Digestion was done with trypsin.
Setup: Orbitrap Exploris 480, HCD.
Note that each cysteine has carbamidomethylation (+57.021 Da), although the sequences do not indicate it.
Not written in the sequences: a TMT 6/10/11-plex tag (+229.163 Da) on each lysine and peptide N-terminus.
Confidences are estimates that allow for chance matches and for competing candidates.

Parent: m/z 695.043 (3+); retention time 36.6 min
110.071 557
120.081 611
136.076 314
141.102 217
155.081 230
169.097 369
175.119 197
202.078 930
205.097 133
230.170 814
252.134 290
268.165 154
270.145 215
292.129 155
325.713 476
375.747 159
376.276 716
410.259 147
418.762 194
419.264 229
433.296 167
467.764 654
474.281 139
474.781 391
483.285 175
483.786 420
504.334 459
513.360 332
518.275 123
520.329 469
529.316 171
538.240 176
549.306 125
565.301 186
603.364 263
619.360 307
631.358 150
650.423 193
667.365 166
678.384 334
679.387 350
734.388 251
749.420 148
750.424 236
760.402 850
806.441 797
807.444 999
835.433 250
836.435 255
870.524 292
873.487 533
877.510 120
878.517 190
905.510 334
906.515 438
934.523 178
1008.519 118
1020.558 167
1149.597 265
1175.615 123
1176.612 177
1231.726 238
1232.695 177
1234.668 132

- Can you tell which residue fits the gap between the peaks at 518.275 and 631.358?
  The two peaks differ by 113.083; this matches leucine or isoleucine (L/I), residue mass 113.084.

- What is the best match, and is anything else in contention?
  NSSLEIFEPGLM(ox)SGK
Match probability: 99%
Other contenders: none

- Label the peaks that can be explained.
  - 120.08: F immonium
- 230.17: cleaved tag
- 268.17: internal-PGL
- 376.28: y1
- 433.30: y2
- 467.76: y7 2+
- 518.28: b3
- 520.33: y3
- 603.36: a4
- 631.36: b4
- 667.37: y4
- 760.40: b5
- 870.52: y7-CH4SO
- 873.49: b6
- 934.52: y7
- 1020.56: b7
- 1149.60: b8

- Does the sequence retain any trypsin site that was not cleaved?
  The peptide contains none.

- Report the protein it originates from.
  MCE family protein (EU348_13330, A0A411DP20, Chryseobacterium indologenes), residues 95 to 109.

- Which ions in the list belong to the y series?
  y1, y2, y3, y4 and y7.